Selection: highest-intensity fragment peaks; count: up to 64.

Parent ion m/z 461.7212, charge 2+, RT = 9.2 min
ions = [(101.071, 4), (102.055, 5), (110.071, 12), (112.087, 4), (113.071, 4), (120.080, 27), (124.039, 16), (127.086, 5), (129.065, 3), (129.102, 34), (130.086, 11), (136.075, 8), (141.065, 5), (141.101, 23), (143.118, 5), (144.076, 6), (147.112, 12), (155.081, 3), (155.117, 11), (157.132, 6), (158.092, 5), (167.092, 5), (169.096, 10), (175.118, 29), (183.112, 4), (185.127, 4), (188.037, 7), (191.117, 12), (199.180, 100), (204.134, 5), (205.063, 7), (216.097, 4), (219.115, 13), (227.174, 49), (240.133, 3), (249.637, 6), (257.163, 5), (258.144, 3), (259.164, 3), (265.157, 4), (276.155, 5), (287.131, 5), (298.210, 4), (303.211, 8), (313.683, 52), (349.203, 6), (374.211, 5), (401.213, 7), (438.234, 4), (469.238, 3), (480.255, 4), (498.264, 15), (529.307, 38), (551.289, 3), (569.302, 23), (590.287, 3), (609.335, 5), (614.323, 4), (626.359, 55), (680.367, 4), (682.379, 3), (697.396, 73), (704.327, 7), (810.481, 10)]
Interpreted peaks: [(175.118, "y1 +R"), (374.211, "y3 +AQ"), (590.287, "y5 +TD"), (704.327, "y6 +N"), (219.115, "b2 +AF"), (158.092, "y1-NH3"), (287.131, "y5-NH3++"), (191.117, "a2"), (101.071, "Q immonium"), (112.087, "R-NH3 immonium"), (120.080, "F immonium")]
Best hit: AFNTDAQR
Conf.: probable, 90%
Close rivals: none close
Modifications: none | Calculated mass: 921.4304 Da | Precursor neutral mass: 921.428 Da

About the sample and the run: The digestion used trypsin. Precursors were fragmented using HCD; instrument: Q Exactive HF.